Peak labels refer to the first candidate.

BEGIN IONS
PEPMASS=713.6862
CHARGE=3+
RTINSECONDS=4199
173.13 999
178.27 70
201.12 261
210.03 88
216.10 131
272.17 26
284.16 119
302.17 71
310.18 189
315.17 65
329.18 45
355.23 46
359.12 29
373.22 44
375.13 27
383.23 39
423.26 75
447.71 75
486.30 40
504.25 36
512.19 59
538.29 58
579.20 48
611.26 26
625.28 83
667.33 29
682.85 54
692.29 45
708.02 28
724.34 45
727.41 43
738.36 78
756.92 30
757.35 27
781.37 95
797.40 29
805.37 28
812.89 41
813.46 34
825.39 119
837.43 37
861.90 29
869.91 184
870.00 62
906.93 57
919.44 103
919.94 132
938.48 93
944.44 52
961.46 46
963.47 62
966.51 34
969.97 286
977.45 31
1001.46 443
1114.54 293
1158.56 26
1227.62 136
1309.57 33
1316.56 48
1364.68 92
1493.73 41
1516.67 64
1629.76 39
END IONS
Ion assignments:
* 310.18 = y2
* 423.26 = y3
* 538.29 = y4
* 667.33 = y5
* 781.37 = y6
* 944.44 = y7
* 1001.46 = y8
* 1114.54 = y9
* 1227.62 = y10
* 1364.68 = y11
* 682.85 = y11^2+
* 1493.73 = y12
* 812.89 = y13^2+
* 869.91 = y14^2+
* 919.44 = y15^2+
* 969.97 = y16^2+
* 201.12 = b2
* 302.17 = b3
* 738.36 = y12-H2O^2+
* 961.46 = y16-NH3^2+
* 284.16 = b3-H2O
* 383.23 = b4-H2O
* 757.35 = b7-H2O
* 447.71 = b8-H2O^2+
* 504.25 = b9-H2O^2+
* 906.93 = b16-NH3^2+
* 173.13 = a2
* 708.02 = p-NH3^3+
* 315.17 = int. TVN
* 359.12 = int. NED
* 375.13 = int. NME
* 512.19 = int. NMEH
* 919.94 = y15^2+ iso1
Best hit: SLTVNMEHLIGYNEDIYK
How sure: very strong
Close rivals: none
Molecular formula: C95H147N23O31S | Precursor error: +0.6 ppm | Share of listed intensity explained: 73% | Specificity: one end was not made by the enzyme | Residues the ladder does not order: S1-L2, Y17-K18

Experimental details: Species: Saccharomyces cerevisiae. Conditions of this sample: run type: fraction series; material: purified MCM2-7 double hexamer-Sld3/Sld7 protein complex; treatment: BS3 crosslinking; dose: 5 mM BS3; extract: tryptic peptides, size exclusion enriched crosslinked peptides; fraction: SEC fraction 10. The proteins were cleaved with trypsin. The data come from Orbitrap Fusion Lumos.